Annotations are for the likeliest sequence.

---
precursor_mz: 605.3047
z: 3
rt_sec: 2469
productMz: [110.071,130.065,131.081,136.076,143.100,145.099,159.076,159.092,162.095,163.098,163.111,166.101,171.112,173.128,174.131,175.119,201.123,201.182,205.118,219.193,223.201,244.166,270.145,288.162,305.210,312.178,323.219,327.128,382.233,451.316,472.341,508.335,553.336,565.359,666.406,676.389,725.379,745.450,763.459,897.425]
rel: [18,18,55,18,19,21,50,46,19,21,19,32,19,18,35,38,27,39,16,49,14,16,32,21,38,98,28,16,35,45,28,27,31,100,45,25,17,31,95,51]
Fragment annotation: 451.316 [y1 +K[iTRAQ8plex]] | 508.335 [y2 +G] | 565.359 [y3 +G] | 666.406 [y4 +T] | 763.459 [y5 +P] | 382.233 [y5 2+] | 159.076 [b2 +SA] | 745.450 [y5-H2O] | 327.128 [b4-H2O] | 131.081 [a2] | 159.092 [imm(W)] | 305.210 [cleaved tag]
What it could be:
  SAEGASFTWNPTGGK[iTRAQ8plex] [fairly confident]
PTMs: an iTRAQ 8-plex tag on K15
Chemical formula: C73[13C]7H120N21[15N]O26
Calculated monoisotopic mass: 1812.8949 Da
Precursor mass error: -1.5 ppm
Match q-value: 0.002
Residues the ladder does not order: S1-A2, E3-N10

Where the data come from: The specimen is from Bos taurus. The sample: material: serum; extract: abundant protein depletion (ProteoMiner), tryptic peptides. Digested with trypsin. The instrument in this experiment was LTQ Orbitrap; ions were fragmented by HCD.